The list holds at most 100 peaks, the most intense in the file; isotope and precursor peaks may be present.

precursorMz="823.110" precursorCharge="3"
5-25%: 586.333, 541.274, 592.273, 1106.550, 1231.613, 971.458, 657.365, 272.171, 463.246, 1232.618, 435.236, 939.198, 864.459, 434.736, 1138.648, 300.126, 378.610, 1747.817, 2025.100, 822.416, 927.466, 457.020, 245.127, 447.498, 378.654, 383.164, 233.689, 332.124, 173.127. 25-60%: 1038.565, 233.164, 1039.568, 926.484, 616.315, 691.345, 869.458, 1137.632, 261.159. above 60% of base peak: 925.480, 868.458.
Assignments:
272.171	y_2
586.333	y_5
657.365	y_6
868.458	y_8
434.736	y_8++
925.480	y_9
463.246	y_9++
1038.565	y_10
1137.632	y_11
261.159	b_2
592.273	b_5
691.345	b_6
1231.613	b_11
233.164	a_2
332.124	MEA internal
869.458	y_8 isotope
926.484	y_9 isotope
1039.568	y_10 isotope
1232.618	b_11 isotope
Ranking:
#1 FLMEAVLQNNAVVLGPNASNLPR: confident, 99%
Mods: none
Calculated monoisotopic mass: 2466.3053 Da
Explained intensity: 75%
Species: Toxoplasma gondii

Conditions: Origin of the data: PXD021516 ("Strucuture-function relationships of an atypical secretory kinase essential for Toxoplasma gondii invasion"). Sample: Toxoplasma gondii GT1. The peptides result from digestion with trypsin. Mass spectrometer used: Q Exactive Plus.